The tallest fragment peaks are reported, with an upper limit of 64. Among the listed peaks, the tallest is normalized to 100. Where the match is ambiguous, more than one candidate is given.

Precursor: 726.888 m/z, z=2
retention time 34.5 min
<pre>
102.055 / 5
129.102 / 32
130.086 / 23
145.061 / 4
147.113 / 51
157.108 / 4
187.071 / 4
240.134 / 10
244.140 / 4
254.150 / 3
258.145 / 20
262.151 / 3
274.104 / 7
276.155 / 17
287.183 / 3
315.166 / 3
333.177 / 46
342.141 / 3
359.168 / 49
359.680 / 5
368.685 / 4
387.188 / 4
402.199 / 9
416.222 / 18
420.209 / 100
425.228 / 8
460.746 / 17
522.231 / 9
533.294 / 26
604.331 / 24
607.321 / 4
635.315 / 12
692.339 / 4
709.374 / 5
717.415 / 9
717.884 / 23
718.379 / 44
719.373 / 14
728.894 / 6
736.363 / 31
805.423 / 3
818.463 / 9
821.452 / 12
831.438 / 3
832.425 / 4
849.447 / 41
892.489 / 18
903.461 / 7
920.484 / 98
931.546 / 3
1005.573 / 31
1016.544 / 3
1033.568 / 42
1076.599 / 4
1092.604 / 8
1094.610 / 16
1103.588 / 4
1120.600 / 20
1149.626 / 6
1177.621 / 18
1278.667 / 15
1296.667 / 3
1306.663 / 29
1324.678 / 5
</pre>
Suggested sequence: RSDYLTLAISGEK
How sure: almost certain, 99%
Mods: none; Chemical formula: C63H105N17O22; Theoretical neutral mass: 1451.7620 Da; Share of listed intensity explained: 94%; Measured neutral mass: 1451.761 Da; Stretches of unproven order: none
Fragment ions: 420.209 -> y4+; 920.484 -> b8+; 147.113 -> y1+; 359.168 -> b3+; 333.177 -> y3+; 718.379 -> p-NH3++; 1033.568 -> b9+; 849.447 -> b7+; 129.102 -> y1-H2O+; 736.363 -> b6+; 1005.573 -> a9+; 1306.663 -> b12+; 533.294 -> y5+; 604.331 -> y6+; 717.884 -> p-H2O++; 130.086 -> y1-NH3+; 1120.600 -> b10+; 258.145 -> y2-H2O+; 1177.621 -> b11+; 416.222 -> b7-H2O++; 892.489 -> a8+; 460.746 -> b8++; 276.155 -> y2+; 1094.610 -> y10+; 1278.667 -> y12-H2O+; 821.452 -> a7+; 635.315 -> b5+; 717.415 -> y7+; 402.199 -> y4-H2O+; 522.231 -> b4+; 818.463 -> y8+; 425.228 -> b7++; 1092.604 -> a10+; 903.461 -> b8-NH3+; 274.104 -> internal SGE; 1149.626 -> a11+; 102.055 -> imm(E); 359.680 -> b6-H2O++; 187.071 -> internal GE; 607.321 -> a5+; 832.425 -> b7-NH3+; 145.061 -> internal SG; 244.140 -> b2+; 1076.599 -> y10-H2O+; 387.188 -> internal ISGE; 368.685 -> b6++; 931.546 -> y9+; 342.141 -> b3-NH3+; 1296.667 -> y12+; 831.438 -> b7-H2O+; 315.166 -> y3-H2O+; 1016.544 -> b9-NH3+

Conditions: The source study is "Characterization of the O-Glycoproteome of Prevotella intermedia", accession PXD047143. Material from Prevotella intermedia ATCC 25611 = DSM 20706 was analysed. Experimental condition: strain: ATCC 25611. Proteolysis: trypsin. The instrument was Orbitrap Fusion Lumos.